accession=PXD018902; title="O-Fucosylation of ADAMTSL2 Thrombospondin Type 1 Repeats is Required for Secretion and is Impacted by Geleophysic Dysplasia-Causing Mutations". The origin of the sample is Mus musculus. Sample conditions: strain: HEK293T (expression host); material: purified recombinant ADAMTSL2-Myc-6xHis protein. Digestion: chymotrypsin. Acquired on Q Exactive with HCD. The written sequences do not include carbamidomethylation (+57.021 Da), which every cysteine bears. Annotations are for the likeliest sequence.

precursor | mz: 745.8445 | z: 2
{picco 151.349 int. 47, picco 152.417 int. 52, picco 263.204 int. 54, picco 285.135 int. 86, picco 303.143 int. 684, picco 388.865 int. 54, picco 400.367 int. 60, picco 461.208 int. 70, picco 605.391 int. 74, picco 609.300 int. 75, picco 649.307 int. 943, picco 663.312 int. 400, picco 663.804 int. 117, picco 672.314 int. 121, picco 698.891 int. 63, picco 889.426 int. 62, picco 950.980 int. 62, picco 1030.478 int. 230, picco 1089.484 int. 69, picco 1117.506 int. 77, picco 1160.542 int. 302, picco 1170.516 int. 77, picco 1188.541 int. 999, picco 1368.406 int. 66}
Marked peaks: 303.143 (y2 +HF) | 461.208 (y4 +SA) | 1089.484 (y9) | 609.300 (y10^2+ +K) | 1030.478 (b9) | 1117.506 (b10 +S) | 1188.541 (b11 +A) | 663.312 (b12^2+ +H) | 285.135 (y2-18) | 1170.516 (b11-18) | 1160.542 (a11)
Assignment: SADKDDREISAHF, 99%
PTMs: none
Formula: C62H95N19O24
Explained intensity: 63%
Bond coverage: 6 of 12
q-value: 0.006
Protein match: ADAMTS-like protein 2 (Adamtsl2, Q7TSK7)
Location: 442-454
Species: Mus musculus
Neutral mass: 1489.674 Da
Order not shown by the fragments: S1-D3, D5-I9